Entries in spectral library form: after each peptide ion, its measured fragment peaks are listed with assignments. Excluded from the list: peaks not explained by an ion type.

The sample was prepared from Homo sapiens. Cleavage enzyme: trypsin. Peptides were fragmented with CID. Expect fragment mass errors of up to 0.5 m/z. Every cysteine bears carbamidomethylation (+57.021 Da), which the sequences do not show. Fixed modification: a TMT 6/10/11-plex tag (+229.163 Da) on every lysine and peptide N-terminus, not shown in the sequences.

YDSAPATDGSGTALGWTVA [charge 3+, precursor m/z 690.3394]
290.27	9	y3
476.30	12	y4
533.30	20	y5
534.21	4	y5 isotope
554.65	38	b9++
597.89	48	b10++
617.44	26	b11-H2O++
646.29	28	y6
647.31	7	y6 isotope
666.26	55	b4
676.88	35	b12++
703.51	83	b13-H2O++
712.80	46	b13++
717.41	17	y7
768.96	100	b14++
797.63	49	b15++
818.43	6	y8
834.37	17	b6
875.46	10	y9
890.70	65	b16++
931.88	32	b17-H2O++
935.43	12	b7
941.28	54	b17++
962.41	9	y10
981.65	45	b18-H2O++
Confidence: near certain, 99%